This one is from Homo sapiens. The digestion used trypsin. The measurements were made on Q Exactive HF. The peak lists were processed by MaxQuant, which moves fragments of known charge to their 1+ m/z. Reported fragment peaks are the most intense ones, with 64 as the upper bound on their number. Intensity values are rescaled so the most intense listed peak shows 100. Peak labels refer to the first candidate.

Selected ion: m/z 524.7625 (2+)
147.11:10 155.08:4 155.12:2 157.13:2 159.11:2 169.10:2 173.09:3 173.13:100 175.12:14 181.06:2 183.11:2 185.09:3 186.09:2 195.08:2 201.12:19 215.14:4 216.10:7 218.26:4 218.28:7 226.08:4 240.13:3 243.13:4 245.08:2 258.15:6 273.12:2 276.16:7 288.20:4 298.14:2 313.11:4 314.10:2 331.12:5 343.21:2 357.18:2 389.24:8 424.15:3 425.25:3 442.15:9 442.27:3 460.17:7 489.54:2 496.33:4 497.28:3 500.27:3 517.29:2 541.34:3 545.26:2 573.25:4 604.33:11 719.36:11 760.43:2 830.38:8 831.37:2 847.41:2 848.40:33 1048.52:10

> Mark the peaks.
- 147.11: y1
- 173.13: a2
- 183.11: b2-18
- 201.12: b2
- 215.14: internal-LE-28
- 216.10: internal-SQ
- 243.13: internal-LE
- 245.08: internal-ED
- 258.15: y2-18
- 276.16: y2
- 313.11: internal-DSQ-18
- 331.12: internal-DSQ
- 389.24: y3
- 460.17: internal-EDSQ
- 500.27: y4-17
- 604.33: y5
- 719.36: y6
- 830.38: y7-18
- 831.37: y7-17
- 848.40: y7

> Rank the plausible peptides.
SLEDSQIEK
Match confidence: 99%